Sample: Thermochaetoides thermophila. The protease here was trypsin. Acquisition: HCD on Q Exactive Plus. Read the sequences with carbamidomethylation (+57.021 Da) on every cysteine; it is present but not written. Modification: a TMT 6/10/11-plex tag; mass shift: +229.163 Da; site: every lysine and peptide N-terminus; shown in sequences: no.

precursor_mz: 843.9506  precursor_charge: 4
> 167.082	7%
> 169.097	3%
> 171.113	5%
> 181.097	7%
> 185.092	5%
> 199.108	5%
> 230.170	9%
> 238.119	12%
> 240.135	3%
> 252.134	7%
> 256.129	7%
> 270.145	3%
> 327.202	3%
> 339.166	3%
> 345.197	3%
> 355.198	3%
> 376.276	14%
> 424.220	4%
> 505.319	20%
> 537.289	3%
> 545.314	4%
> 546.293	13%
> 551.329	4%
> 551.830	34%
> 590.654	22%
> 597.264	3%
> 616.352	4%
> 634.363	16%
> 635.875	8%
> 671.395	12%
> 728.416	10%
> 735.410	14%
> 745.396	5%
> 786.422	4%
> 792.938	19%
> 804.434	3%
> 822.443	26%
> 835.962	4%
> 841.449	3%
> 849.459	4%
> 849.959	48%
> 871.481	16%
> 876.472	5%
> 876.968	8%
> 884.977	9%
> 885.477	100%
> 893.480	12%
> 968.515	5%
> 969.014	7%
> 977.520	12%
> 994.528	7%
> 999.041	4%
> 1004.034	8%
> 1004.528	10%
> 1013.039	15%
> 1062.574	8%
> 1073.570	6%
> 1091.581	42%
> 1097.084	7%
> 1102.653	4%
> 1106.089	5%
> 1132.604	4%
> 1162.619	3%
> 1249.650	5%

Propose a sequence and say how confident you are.
DTVAEKPAANENAPSAVSAPTASTEEK
Certainty: very strong, 99%
Alternatives: none in contention

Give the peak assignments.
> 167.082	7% int PS-H2O
> 169.097	3% int PA
> 171.113	5% int VA
> 181.097	7% int PT-H2O
> 185.092	5% int PS
> 199.108	5% int PT
> 230.170	9% cleaved tag
> 238.119	12% int APS-H2O
> 240.135	3% int PAA
> 252.134	7% int APT-H2O
> 256.129	7% int APS
> 270.145	3% int APT
> 327.202	3% unknown
> 339.166	3% unknown
> 345.197	3% b1
> 355.198	3% int PSAV
> 376.276	14% y1
> 424.220	4% unknown
> 505.319	20% y2
> 537.289	3% y8-H2O++
> 545.314	4% b3
> 546.293	13% y8++
> 551.329	4% unknown
> 551.830	34% b6++
> 590.654	22% unknown
> 597.264	3% int PAANEN
> 616.352	4% b4
> 634.363	16% y3
> 635.875	8% b8++
> 671.395	12% b9++
> 728.416	10% b10++
> 735.410	14% y4
> 745.396	5% b5
> 786.422	4% unknown
> 792.938	19% b11++
> 804.434	3% y5-H2O
> 822.443	26% y5
> 835.962	4% unknown
> 841.449	3% b12-NH3++
> 849.459	4% unknown
> 849.959	48% b12++
> 871.481	16% unknown
> 876.472	5% b13-H2O++
> 876.968	8% b13-NH3++
> 884.977	9% unknown
> 885.477	100% b13++
> 893.480	12% y6
> 968.515	5% b15-H2O++
> 969.014	7% b15-NH3++
> 977.520	12% b15++
> 994.528	7% y7
> 999.041	4% unknown
> 1004.034	8% b16-H2O++
> 1004.528	10% b16-NH3++
> 1013.039	15% b16++
> 1062.574	8% b17++
> 1073.570	6% y8-H2O
> 1091.581	42% y8
> 1097.084	7% b18-H2O++
> 1102.653	4% b6
> 1106.089	5% b18++
> 1132.604	4% b19-H2O++
> 1162.619	3% y9
> 1249.650	5% y10

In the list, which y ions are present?
y1, y2, y3, y4, y5, y6, y7, y8, y9 and y10.

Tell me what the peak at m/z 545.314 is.
m/z 545.314, ion b3, the first 3 residues (DTV), charge 1+.

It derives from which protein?
SAP domain-containing protein (CTHT_0068190, G0SH02, Chaetomium thermophilum), residues 84 to 110.

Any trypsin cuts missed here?
Zero.